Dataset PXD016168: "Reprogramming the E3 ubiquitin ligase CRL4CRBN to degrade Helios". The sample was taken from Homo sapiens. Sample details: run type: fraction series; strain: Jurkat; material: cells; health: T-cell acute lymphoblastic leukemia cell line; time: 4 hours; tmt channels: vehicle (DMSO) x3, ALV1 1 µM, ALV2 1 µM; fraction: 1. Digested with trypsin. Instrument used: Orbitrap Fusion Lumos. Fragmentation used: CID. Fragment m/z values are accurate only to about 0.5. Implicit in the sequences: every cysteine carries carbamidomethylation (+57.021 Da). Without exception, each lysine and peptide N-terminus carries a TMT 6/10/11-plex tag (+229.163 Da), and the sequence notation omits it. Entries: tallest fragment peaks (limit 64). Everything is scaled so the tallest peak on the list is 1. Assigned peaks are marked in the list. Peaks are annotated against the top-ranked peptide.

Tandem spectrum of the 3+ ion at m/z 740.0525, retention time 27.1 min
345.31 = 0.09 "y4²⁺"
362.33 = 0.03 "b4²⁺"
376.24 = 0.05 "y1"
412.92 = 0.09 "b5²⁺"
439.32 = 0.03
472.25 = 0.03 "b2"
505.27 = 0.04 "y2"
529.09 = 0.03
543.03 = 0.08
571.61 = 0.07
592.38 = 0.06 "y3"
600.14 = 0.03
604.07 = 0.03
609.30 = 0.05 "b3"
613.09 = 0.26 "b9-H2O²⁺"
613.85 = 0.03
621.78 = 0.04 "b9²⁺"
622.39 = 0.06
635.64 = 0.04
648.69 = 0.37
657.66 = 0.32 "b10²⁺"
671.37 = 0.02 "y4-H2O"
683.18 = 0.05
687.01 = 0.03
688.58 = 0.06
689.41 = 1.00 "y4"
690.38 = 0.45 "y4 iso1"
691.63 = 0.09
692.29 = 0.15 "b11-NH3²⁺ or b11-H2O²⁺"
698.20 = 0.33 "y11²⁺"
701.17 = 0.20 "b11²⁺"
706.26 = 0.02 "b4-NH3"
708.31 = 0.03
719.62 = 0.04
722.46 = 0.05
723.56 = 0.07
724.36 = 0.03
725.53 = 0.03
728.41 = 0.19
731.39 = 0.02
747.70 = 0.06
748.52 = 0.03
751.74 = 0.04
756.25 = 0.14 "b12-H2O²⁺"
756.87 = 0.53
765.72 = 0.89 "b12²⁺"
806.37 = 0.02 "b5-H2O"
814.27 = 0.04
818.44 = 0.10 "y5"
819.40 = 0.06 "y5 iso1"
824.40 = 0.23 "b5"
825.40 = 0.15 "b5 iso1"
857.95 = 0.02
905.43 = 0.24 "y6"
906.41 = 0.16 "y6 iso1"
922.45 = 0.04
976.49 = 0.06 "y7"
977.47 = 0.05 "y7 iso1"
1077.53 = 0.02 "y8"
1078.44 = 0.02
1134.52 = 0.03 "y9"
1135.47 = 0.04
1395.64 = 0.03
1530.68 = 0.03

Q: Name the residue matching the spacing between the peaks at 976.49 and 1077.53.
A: The gap is 101.04, which matches threonine (T), residue mass 101.05.

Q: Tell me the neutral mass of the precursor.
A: Applying (m/z − 1.00728) × 3 yields 2217.136 Da.

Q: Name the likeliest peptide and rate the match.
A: ELHNTPYGTASEPSEK - very strong

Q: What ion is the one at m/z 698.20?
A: Peak at m/z 698.20, assigned y11²⁺: the last 11 residues (PYGTASEPSEK), charge 2+.

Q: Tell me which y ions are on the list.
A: y1, y2, y3, y4, y5, y6, y7, y8, y9 and y11.